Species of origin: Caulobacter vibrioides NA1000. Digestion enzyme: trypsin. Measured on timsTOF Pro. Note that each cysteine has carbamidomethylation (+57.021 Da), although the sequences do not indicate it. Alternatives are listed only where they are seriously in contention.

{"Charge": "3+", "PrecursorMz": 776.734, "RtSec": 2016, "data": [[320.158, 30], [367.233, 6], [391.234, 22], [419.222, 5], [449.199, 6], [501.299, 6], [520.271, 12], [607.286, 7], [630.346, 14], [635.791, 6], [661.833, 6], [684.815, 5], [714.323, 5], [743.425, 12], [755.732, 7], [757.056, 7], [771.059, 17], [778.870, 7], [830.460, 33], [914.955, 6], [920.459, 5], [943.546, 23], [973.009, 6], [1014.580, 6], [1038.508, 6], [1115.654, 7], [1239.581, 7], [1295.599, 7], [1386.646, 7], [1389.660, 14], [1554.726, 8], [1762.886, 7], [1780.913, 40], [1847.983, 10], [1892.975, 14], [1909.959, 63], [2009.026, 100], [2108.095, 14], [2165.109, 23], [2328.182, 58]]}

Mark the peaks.
320.158 b3
391.234 a4
419.222 b4
501.299 y4
607.286 b10 2+
630.346 y5
684.815 b12-NH3 2+
743.425 y6
771.059 parent-NH3 3+
830.460 y7
920.459 b8-H2O
943.546 y8
1014.580 y9
1762.886 y15-H2O
1780.913 y15
1909.959 y16
2009.026 y17
2108.095 y18
2165.109 y19
2328.182 parent

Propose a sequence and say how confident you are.
YGVVEFDKQM[+15.9949]TALSIEEKPK
Probability correct: 99%
Other contenders: -

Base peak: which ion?
Peak at m/z 2009.026, assigned y17: the last 17 residues (VEFDKQMTALSIEEKPK), charge 1+.